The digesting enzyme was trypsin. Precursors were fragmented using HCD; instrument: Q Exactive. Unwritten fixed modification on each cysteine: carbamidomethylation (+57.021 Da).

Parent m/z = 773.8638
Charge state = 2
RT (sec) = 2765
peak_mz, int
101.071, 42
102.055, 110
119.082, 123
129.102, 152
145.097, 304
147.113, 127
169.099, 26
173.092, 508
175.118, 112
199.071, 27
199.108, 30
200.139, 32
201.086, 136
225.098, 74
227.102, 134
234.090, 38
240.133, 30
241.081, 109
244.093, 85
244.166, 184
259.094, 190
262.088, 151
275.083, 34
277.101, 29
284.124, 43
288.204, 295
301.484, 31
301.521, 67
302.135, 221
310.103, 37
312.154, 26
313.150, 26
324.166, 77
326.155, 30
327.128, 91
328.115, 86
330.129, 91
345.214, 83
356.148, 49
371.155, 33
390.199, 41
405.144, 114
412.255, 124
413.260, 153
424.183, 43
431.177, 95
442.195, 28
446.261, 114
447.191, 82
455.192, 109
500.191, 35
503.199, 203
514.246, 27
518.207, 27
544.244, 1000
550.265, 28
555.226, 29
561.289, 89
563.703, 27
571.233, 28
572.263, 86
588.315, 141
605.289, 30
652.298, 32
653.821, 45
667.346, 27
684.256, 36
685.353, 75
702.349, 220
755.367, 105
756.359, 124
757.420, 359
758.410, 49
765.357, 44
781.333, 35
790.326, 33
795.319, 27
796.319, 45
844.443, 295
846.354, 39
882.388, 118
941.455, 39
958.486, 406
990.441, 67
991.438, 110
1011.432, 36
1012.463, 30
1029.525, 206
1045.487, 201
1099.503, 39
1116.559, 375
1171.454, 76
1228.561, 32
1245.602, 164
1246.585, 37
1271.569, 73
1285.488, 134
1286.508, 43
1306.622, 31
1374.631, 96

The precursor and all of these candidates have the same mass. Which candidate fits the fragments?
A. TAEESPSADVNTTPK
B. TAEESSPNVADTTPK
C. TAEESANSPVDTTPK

Chosen: C (TAEESANSPVDTTPK). The b and y ion matches total 12 for A, 13 for B and 16 for C.

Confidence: 0.99
Labelled peaks: 173.092 = b2, 958.486 = y9, 1116.559 = y11, 145.097 = a2, 844.443 = y8, 302.135 = b3, 1029.525 = y10, 244.166 = y2, 1245.602 = y12, 129.102 = y1-H2O, 147.113 = y1, 446.261 = y4, 102.055 = Imm-E, 1374.631 = y13, 431.177 = b4, 330.129 = internal-AEE, 561.289 = y5, 345.214 = y3, 765.357 = parent-NH3^2, 284.124 = b3-H2O, 941.455 = y9-NH3, 790.326 = b8, 1228.561 = y12-NH3, 550.265 = y11-NH3^2, 571.233 = b6-H2O, 518.207 = b5, 312.154 = internal-PVD